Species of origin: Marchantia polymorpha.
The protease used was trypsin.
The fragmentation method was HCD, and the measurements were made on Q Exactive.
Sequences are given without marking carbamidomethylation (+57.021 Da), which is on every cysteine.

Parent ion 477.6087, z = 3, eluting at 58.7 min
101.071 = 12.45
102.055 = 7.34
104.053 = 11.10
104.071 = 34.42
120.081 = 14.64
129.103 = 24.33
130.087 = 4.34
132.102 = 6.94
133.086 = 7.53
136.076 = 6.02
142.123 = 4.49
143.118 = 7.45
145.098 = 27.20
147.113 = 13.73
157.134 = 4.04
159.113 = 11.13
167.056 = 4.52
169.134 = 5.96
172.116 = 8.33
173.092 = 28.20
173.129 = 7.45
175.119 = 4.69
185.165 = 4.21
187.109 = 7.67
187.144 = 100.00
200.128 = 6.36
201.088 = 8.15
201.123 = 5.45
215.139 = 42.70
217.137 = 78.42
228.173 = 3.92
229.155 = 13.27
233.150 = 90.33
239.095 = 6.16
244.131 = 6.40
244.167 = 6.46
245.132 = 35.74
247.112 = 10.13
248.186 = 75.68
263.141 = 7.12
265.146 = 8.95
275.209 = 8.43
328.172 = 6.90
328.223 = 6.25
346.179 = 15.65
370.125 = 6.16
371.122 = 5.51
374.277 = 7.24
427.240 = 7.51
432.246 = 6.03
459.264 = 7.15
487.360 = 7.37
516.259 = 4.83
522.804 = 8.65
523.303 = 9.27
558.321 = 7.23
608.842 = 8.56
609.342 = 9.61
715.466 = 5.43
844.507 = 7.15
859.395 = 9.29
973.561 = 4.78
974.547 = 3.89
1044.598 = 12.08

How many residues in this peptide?
13 residues in total.

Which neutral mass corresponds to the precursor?
Result 1429.804 Da; calc: (m/z − 1.00728) × 3.

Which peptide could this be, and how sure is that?
  TLTAAEEDILVKK (almost certain, 99%)

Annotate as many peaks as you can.
187.144 is a2, 215.139 is b2, 129.103 is y1-H2O, 147.113 is y1, 1044.598 is y9, 609.342 is y11(2+) iso1, 523.303 is y9(2+) iso1, 522.804 is y9(2+), 608.842 is y11(2+), 275.209 is y2, 487.360 is y4, 102.055 is imm(E), 374.277 is y3, 558.321 is y10(2+), 844.507 is y7, 244.131 is internal-TAA, 715.466 is y6, 973.561 is y8, 130.087 is y1-NH3

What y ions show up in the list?
y1, y2, y3, y4, y6, y7, y8, y9, y10 and y11.

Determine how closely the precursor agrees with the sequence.
Error +1.0 ppm vs. calculated m/z 477.6082.

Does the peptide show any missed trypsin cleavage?
After K12; 1 in total.